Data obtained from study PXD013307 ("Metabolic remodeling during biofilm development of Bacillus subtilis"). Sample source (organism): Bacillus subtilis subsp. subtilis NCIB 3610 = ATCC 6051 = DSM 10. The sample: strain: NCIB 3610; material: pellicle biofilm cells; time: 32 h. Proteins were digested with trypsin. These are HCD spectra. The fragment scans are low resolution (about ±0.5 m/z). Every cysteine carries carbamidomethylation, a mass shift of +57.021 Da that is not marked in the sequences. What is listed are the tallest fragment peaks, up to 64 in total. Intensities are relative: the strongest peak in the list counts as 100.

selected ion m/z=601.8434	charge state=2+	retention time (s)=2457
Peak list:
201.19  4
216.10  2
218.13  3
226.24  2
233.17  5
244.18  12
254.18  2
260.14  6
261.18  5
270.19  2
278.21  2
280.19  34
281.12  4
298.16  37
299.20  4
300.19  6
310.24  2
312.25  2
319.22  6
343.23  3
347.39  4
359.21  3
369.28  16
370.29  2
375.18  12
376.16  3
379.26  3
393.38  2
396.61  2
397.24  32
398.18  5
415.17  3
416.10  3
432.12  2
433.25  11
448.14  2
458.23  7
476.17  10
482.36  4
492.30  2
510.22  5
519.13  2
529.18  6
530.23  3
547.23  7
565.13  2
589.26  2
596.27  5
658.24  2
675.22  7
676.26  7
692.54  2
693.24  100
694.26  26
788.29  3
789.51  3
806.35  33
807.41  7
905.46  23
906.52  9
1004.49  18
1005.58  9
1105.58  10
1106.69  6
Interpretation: PTVVIPYNTAK
How sure: secure
Modifications: none | Molecular formula: C56H91N13O16 | Precursor error: +1.3 ppm | Share of listed intensity explained: 74% | Bond coverage: 9 of 10 | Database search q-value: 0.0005 | Taxon: Bacillus subtilis | Order not shown by the fragments: A10-K11
Labelled peaks:
218.13	y2+
270.19	a3+
280.19	b3-H2O+
298.16	b3+
319.22	y3+
369.28	a4+
379.26	b4-H2O+
397.24	b4+
398.18	b4+ M+1
415.17	y4-H2O+
416.10	y4-NH3+
433.25	y4+
482.36	a5+
492.30	b5-H2O+
510.22	b5+
596.27	y5+
675.22	y6-H2O+
693.24	y6+
694.26	y6+ M+1
806.35	y7+
807.41	y7+ M+1
905.46	y8+
906.52	y8+ M+1
1004.49	y9+
1005.58	y9+ M+1
1105.58	y10+
1106.69	y10+ M+1